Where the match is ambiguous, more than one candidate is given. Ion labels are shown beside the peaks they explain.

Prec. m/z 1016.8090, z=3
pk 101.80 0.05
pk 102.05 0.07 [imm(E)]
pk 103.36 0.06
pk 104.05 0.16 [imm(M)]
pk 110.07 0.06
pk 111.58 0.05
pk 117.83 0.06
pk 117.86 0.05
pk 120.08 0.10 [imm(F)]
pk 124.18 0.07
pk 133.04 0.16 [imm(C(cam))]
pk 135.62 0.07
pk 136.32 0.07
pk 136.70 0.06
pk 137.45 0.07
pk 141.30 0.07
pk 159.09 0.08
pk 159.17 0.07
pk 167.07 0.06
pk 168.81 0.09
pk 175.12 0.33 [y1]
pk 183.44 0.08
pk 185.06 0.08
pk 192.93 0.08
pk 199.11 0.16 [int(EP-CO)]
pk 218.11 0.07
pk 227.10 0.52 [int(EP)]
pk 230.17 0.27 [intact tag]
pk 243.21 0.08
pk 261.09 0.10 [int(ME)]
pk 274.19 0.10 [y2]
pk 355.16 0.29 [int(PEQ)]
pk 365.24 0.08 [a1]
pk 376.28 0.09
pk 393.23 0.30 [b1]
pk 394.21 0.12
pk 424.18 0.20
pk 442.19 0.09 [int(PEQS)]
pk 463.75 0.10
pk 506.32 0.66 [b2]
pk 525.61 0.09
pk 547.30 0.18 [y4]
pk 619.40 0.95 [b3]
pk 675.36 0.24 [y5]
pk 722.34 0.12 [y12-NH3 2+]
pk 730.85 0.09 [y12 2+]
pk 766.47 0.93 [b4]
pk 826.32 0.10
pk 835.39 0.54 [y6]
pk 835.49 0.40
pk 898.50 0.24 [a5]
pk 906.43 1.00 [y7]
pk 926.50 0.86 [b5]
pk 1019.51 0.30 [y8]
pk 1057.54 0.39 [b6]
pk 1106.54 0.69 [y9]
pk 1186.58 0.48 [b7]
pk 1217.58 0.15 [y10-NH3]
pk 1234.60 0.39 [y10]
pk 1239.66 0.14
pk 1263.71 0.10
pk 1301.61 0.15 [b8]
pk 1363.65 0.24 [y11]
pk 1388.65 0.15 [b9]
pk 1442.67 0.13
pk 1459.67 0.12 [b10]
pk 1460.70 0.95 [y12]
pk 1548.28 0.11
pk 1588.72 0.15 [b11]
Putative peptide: (tmt)-YLLFC(cam)MEN(deam)SAEPEQSLAC(cam)QC(cam)LVR (0.99)
Modifications: a TMT 6/10/11-plex tag on the N-terminus, carbamidomethylation on C5, deamidation on N8, carbamidomethylation on C18 and carbamidomethylation on C20
Calculated monoisotopic mass: 3047.4064 Da
Precursor mass error: -0.4 ppm
Matched intensity: 81%
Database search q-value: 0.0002
Protein match: Beta-lactoglobulin (LGB, P02754)
Position in protein: 118-140

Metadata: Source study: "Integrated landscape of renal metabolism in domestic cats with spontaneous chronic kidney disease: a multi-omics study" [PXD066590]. Sample source (organism): Felis catus. Recorded for this sample: material: kidney medulla. The enzyme used for digestion was trypsin. Spectrometer: Orbitrap Fusion Lumos.